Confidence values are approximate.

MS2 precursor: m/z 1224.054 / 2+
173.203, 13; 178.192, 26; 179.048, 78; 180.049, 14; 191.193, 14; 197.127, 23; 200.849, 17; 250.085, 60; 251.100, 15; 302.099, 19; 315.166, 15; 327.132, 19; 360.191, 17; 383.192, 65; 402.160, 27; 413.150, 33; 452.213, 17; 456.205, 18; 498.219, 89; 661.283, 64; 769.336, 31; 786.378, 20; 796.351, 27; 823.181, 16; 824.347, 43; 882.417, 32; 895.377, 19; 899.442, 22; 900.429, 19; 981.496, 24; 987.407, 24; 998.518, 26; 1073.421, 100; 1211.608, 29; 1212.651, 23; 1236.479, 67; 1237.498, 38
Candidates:
  GVEVTDNALVNVYPVGEDYYAC(+57.02) (90%)
Backbone bonds with an ion: 8 of 21; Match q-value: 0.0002; From protein: Retinoid isomerohydrolase (RPE65, Q16518); Position in protein: 125-146; Species: Homo sapiens
Fragment ions: 179.048 [y1+], 180.049 [y1+ isotope], 197.127 [int PV], 250.085 [y2+], 302.099 [int GED], 327.132 [int YY], 360.191 [int VYP], 383.192 [int PVGE], 402.160 [int TDNA], 413.150 [y3+], 498.219 [int PVGED], 661.283 [int PVGEDY], 769.336 [b8-NH3+], 786.378 [b8+], 882.417 [b9-NH3+], 899.442 [b9+], 981.496 [b10-NH3+], 998.518 [b10+], 1073.421 [y9+], 1211.608 [b12+], 1236.479 [y10+]

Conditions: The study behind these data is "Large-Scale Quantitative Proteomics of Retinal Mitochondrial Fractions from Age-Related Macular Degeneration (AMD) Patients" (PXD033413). The biological source of the sample is Homo sapiens. Sample details: material: retinal pigment epithelium, organelle-enriched fraction; clinical group: early AMD (Minnesota Grading System stage 2). Cleavage enzyme: trypsin. Recorded on Orbitrap Fusion Lumos.